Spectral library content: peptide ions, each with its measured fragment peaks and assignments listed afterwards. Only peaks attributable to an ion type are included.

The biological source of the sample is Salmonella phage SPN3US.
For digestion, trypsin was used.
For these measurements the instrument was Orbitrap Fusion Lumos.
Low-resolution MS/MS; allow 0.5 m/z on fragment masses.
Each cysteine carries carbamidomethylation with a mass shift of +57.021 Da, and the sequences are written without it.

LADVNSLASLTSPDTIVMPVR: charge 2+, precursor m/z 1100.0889
157.08 26 a2+ or y1-H2O+
175.05 29 y1+
185.20 34 b2+
300.22 67 b3+
371.23 100 y3+
484.24 41 y4-H2O+
496.34 27 b5-NH3+
502.21 41 y4+
583.29 37 y5-H2O+ or b6-NH3+
600.22 31 b6+
601.34 38 y5+
815.38 59 y7+
1027.49 93 y9+
1114.47 57 y10+
1215.48 86 y11+
1415.64 32 y13+
1486.62 38 y14+
Certainty: 0.99

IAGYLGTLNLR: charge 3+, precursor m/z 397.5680
136.09 100 immonium Y
157.11 18 a2+ or y1-H2O+
175.18 29 y1+
185.13 19 b2+
242.13 14 b3+
288.23 14 y2+
328.31 9 y6-H2O++
377.20 21 a4+
402.21 55 y3+
403.22 7 y3+ isotope
405.22 12 b4+
515.30 39 y4+
516.25 12 y4+ isotope
616.33 14 y5+
673.37 23 y6+
Certainty: 0.99